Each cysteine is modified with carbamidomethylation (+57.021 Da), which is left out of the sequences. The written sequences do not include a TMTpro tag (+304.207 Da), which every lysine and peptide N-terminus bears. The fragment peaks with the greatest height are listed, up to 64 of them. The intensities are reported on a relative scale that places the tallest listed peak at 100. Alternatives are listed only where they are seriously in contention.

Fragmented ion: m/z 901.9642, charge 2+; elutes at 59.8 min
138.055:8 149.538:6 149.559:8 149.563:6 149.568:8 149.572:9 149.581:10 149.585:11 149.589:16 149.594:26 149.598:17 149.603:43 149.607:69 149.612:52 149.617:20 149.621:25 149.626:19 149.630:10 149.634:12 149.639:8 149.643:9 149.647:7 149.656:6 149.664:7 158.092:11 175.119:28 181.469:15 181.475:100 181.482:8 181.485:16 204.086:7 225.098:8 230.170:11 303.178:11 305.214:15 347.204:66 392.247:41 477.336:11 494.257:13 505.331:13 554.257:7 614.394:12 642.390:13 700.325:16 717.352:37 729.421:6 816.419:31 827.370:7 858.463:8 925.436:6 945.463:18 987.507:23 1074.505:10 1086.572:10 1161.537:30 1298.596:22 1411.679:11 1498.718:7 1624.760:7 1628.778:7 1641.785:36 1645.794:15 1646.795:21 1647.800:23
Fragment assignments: y1-NH3 at 158.092 | y1 at 175.119 | tag ion at 305.214 | y3 at 347.204 | b1 at 392.247 | a2 at 477.336 | b2 at 505.331 | a3 at 614.394 | b3 at 642.390 | y7-NH3 at 700.325 | y7 at 717.352 | b4 at 729.421 | y8 at 816.419 | b5 at 858.463 | y9 at 945.463 | b6 at 987.507 | y10 at 1074.505 | b7 at 1086.572 | y11 at 1161.537 | y12 at 1298.596 | y13 at 1411.679
Proposed sequence: SLHSEEVPASDTAR, probability 99%
Modified residues: only the fixed ones | Molecular formula: C69[13C]7H124N20[15N]2O28 | Calculated mass: 1801.9131 Da | Explained intensity: 37% | Backbone bonds with an ion: 9 of 13 | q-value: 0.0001 | Protein match: IQ motif and SEC7 domain-containing protein 1 (Iqsec1, Q8R0S2)

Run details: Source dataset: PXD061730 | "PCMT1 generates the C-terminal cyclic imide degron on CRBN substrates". Species in the dataset: Homo sapiens and Mus musculus. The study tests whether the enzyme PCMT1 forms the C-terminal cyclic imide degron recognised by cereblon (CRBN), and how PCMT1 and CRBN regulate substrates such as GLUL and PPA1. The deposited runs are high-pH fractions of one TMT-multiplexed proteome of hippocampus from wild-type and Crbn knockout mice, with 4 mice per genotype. Sample details: run type: fraction series; material: hippocampus; tmt channels: wild type and Crbn knockout mice (4 each); fraction: 7. Digestion: trypsin. Acquired on Orbitrap Eclipse with HCD.